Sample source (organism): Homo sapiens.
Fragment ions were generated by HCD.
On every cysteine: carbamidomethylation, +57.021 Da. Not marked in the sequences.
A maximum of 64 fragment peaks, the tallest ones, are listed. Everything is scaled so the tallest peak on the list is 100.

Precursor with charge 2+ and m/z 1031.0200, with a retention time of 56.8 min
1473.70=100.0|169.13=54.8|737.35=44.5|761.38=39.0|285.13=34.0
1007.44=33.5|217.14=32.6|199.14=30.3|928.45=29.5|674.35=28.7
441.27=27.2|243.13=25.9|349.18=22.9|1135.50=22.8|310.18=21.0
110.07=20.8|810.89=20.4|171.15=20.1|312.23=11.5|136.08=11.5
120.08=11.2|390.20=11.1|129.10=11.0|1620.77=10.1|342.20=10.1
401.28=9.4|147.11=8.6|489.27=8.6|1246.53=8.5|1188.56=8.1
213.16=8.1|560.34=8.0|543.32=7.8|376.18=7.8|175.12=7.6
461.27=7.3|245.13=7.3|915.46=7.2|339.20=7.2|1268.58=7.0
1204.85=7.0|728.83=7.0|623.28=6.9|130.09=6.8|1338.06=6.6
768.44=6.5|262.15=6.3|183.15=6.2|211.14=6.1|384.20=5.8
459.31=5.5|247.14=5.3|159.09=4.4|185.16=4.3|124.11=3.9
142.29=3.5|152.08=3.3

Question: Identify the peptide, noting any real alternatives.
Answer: VVLEFPLQQMDSPLDSSR
Conf.: 99%
Other candidates: none

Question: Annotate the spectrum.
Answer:
- 175.12: y1 +R
- 262.15: y2 +S
- 349.18: y3 +S
- 674.35: y6 +PLD
- 761.38: y7 +S
- 1007.44: y9 +MD
- 1135.50: y10 +Q
- 1473.70: y13 +PLQ
- 737.35: y13^2
- 1620.77: y14 +F
- 810.89: y14^2
- 199.14: b2 +VV
- 312.23: b3 +L
- 441.27: b4 +E
- 1246.53: y11-NH3
- 623.28: y11-H2O^2
- 728.83: y13-NH3^2
- 171.15: a2
- 183.15: int(PL-CO)
- 185.16: int(VL-CO)
- 211.14: int(PL)
- 213.16: int(VL)
- 243.13: int(LE)
- 339.20: int(PLQ)
- 342.20: int(VLE)
- 390.20: int(LEF)
- 489.27: int(VLEF)
- 120.08: imm F

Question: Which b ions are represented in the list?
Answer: b2, b3 and b4.

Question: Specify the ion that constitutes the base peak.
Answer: The identity of the m/z 1473.70 peak is y13: the last 13 residues (PLQQMDSPLDSSR), charge 1+.